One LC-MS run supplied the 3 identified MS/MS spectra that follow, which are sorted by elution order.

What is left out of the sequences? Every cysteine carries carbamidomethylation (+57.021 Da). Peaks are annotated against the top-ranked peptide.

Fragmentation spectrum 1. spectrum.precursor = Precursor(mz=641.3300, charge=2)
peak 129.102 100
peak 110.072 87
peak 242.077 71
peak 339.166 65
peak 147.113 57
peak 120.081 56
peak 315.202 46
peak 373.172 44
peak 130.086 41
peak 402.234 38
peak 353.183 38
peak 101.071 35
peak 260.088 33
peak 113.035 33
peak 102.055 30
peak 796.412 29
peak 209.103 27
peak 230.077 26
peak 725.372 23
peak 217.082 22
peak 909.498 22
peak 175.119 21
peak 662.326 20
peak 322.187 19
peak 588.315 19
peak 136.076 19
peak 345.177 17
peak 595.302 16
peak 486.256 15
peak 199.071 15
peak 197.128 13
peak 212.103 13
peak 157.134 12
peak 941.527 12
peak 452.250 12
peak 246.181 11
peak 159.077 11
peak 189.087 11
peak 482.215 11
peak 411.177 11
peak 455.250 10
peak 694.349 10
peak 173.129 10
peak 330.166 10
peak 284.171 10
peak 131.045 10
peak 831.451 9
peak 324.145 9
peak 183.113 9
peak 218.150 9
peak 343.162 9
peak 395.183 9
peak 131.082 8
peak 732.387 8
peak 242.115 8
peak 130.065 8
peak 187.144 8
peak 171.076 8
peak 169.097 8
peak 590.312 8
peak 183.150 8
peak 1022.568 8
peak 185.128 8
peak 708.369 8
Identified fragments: [(147.113, "y1"), (218.150, "y2"), (315.202, "y3"), (402.234, "y4"), (588.315, "y5"), (725.372, "y6"), (796.412, "y7"), (909.498, "y8"), (455.250, "y8 2+"), (131.045, "b1"), (260.088, "b2"), (373.172, "b3"), (486.256, "b4"), (694.349, "b6"), (129.102, "y1-H2O"), (130.086, "y1-NH3"), (242.077, "b2-H2O"), (345.177, "a3"), (157.134, "internal LA-CO"), (169.097, "internal PA"), (185.128, "internal LA"), (209.103, "internal AH"), (322.187, "internal LAH"), (324.145, "internal HW"), (395.183, "internal AHW"), (411.177, "internal HWS"), (482.215, "internal AHWS"), (102.055, "immonium E"), (110.072, "immonium H")]
Peptide call: (+43.01)-SEILAHWSPAK - high
Backbone bonds with an ion: 10 of 10 | Taxon: Homo sapiens

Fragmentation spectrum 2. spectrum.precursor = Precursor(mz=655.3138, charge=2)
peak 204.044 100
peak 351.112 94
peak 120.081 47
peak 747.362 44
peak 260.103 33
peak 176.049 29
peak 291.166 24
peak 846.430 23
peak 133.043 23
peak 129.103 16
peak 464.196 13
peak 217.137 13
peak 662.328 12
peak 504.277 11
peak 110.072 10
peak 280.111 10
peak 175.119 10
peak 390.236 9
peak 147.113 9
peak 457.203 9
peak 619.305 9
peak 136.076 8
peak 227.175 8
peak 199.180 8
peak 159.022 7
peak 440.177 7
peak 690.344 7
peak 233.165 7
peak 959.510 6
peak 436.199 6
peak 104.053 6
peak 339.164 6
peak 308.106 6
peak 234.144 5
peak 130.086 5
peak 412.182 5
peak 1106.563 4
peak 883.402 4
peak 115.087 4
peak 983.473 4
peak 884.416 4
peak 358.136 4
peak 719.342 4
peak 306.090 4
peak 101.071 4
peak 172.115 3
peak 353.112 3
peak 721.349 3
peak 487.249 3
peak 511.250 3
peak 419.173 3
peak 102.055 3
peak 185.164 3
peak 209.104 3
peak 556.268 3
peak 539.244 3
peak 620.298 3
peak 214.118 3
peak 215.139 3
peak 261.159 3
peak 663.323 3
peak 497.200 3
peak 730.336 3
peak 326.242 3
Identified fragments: [(147.113, "y1"), (234.144, "y2"), (291.166, "y3"), (390.236, "y4"), (504.277, "y5"), (619.305, "y6"), (690.344, "y7"), (747.362, "y8"), (846.430, "y9"), (959.510, "y10"), (204.044, "b1"), (351.112, "b2"), (464.196, "b3"), (129.103, "y1-H2O"), (130.086, "y1-NH3"), (487.249, "y5-NH3"), (730.336, "y8-NH3"), (176.049, "a1"), (436.199, "a3"), (214.118, "internal NV"), (233.165, "internal FI-CO"), (261.159, "internal FI"), (358.136, "internal GADN"), (120.081, "immonium F"), (133.043, "immonium C(cam)")]
Peptide call: (+43.01)-CFIVGADNVGSK - very high
Backbone bonds with an ion: 11 of 11

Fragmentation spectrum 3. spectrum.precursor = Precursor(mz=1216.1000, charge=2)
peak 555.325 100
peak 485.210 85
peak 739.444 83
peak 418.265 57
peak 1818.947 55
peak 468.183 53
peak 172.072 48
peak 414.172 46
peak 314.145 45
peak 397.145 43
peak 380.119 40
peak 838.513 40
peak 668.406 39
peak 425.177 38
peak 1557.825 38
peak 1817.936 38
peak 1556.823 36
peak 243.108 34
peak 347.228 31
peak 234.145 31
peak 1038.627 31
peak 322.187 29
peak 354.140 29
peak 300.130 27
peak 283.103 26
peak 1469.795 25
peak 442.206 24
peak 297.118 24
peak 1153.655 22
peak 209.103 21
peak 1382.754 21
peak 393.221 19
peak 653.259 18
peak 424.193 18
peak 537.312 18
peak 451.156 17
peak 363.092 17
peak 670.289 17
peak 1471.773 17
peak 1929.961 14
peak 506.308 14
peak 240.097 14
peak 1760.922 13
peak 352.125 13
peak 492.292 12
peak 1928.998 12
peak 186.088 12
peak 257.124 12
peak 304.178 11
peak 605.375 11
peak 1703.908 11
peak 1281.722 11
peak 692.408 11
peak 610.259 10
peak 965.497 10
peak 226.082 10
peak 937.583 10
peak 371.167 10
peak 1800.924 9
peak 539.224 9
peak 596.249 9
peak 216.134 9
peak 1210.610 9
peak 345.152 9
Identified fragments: [(234.145, "y2"), (347.228, "y3"), (418.265, "y4"), (555.325, "y5"), (668.406, "y6"), (739.444, "y7"), (838.513, "y8"), (937.583, "y9"), (1038.627, "y10"), (1153.655, "y11"), (1281.722, "y12"), (1382.754, "y13"), (1469.795, "y14"), (1556.823, "y15"), (1703.908, "y16"), (1760.922, "y17"), (1817.936, "y18"), (172.072, "b1"), (300.130, "b2"), (414.172, "b3"), (485.210, "b4"), (670.289, "b6"), (216.134, "y2-H2O"), (537.312, "y5-H2O"), (1800.924, "y18-NH3"), (283.103, "b2-NH3"), (397.145, "b3-NH3"), (468.183, "b4-NH3"), (653.259, "b6-NH3"), (186.088, "internal NA"), (209.103, "internal HA"), (243.108, "internal QN"), (257.124, "internal AQG"), (314.145, "internal QNA"), (322.187, "internal ALH"), (371.167, "internal NAQG"), (393.221, "internal ALHA"), (442.206, "internal QNAQ"), (1557.825, "y15 isotope"), (1818.947, "y18 isotope")]
Peptide call: (+43.01)-QQNAQGGFSSTQDTVVALHALSK isolated at M+1 - high; else (+43.01)-QQNAQ(+0.98)GGFSSTQDTVVALHALSK - very low
Backbone bonds with an ion: 21 of 22 | Taxon: Homo sapiens

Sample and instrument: Sample species: Homo sapiens. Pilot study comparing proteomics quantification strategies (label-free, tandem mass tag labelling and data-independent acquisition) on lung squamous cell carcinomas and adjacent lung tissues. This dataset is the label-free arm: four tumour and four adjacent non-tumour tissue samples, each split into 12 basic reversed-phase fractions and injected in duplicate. Sample details: material: lung tissue; clinical group: adjacent non-tumor lung; method: label-free LC-MS/MS, Q Exactive, basic reversed-phase fractionation; fraction: bRPLC fraction 12. Digestion: trypsin. The data were collected using HCD fragmentation.